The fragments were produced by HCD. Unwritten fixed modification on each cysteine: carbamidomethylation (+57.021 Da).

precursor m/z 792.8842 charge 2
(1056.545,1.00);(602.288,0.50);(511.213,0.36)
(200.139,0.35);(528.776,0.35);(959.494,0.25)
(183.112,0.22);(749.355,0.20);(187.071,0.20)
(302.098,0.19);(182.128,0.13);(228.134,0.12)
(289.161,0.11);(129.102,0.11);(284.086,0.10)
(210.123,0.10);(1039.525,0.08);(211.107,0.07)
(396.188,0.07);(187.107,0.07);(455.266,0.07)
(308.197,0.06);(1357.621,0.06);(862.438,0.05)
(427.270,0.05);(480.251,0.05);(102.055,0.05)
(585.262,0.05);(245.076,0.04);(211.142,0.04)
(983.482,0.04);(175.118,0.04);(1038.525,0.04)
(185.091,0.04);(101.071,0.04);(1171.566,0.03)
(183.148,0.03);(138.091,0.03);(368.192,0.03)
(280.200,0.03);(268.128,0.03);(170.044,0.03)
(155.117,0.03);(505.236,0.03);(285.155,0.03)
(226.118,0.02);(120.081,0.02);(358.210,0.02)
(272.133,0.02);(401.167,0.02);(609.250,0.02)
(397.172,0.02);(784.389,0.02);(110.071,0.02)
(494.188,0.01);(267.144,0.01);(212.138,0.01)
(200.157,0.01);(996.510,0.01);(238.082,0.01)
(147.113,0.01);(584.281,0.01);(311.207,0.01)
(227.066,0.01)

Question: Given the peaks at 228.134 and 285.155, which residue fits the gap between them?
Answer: Subtraction gives 57.021, which matches the residue mass of glycine (G) (57.021).

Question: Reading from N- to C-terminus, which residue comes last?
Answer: It is arginine (R).

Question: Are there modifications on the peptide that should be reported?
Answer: Negative.

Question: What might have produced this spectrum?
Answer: QVGEDPPLFPSENR, probability 0.99

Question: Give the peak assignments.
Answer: y9 at 1056.545, y5 at 602.288, b5-H2O at 511.213, a2 at 200.139, y9^2 at 528.776, y8 at 959.494, y6 at 749.355, internal GE at 187.071, internal GED at 302.098, b2 at 228.134, y2 at 289.161, internal GED-H2O at 284.086, b2-H2O at 210.123, y9-NH3 at 1039.525, b2-NH3 at 211.107, b4-H2O at 396.188, internal PPLF at 455.266, internal PPL at 308.197, y12 at 1357.621, y7 at 862.438, y8^2 at 480.251, immonium E at 102.055, y5-NH3 at 585.262, internal ED at 245.076, internal PL at 211.142, b9 at 983.482, y1 at 175.118, y9-H2O at 1038.525, internal PS at 185.091, a1 at 101.071, y10 at 1171.566, internal PL-CO at 183.148, b3-NH3 at 268.128, y4 at 505.236, b3 at 285.155, immonium F at 120.081, internal PLF at 358.210, y2-NH3 at 272.133, internal VGED at 401.167, b6-NH3 at 609.250, b4-NH3 at 397.172, b3-H2O at 267.144, y5-H2O at 584.281, internal ED-H2O at 227.066

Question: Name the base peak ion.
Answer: The ion y9 accounts for m/z 1056.545: the last 9 residues (PPLFPSENR), charge 1+.

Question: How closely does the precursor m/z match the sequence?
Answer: Since the calculated m/z is 792.8863, the error works out to -2.6 ppm.

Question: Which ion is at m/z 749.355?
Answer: At m/z 749.355: y6, corresponding to the last 6 residues (FPSENR), charge 1+.